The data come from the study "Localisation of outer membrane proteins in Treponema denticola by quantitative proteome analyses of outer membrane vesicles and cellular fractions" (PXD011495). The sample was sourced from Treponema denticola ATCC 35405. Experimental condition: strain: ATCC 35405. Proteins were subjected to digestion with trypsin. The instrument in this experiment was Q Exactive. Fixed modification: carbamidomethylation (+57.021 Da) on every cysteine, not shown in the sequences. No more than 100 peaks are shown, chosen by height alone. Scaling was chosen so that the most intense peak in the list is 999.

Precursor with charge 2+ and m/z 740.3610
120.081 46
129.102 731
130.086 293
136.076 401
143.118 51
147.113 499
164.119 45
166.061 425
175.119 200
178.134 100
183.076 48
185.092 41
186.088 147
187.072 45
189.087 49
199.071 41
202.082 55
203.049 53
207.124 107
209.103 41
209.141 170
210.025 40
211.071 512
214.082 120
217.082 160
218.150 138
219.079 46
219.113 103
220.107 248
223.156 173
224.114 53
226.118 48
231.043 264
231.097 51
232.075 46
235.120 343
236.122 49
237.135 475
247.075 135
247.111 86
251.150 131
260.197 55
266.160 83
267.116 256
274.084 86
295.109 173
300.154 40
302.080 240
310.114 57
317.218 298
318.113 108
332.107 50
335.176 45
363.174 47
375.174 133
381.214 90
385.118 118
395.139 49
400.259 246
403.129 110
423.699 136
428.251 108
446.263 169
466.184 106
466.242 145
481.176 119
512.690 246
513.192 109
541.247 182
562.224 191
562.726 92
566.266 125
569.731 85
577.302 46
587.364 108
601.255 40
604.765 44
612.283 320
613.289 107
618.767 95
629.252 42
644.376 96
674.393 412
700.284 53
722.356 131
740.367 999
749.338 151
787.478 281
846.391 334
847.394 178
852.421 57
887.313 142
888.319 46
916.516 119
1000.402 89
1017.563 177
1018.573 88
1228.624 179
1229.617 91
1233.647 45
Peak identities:
175.119  y1
587.364  y5
674.393  y6
787.478  y7
916.516  y8
1017.563  y9
1233.647  y11
247.075  b2
219.079  a2
1018.573  y9 isotope
Candidate peptides:
- MDSETEISGNKIR - 90%
Matched intensity: 10%
Cleavages seen: 7 of 12
Protein: Phenylalanine--tRNA ligase beta subunit (pheT, Q73LD8)
Position in protein: 336-348
Species: Treponema denticola
Order taken from the database: M1-D2, S3-E4, G9-I12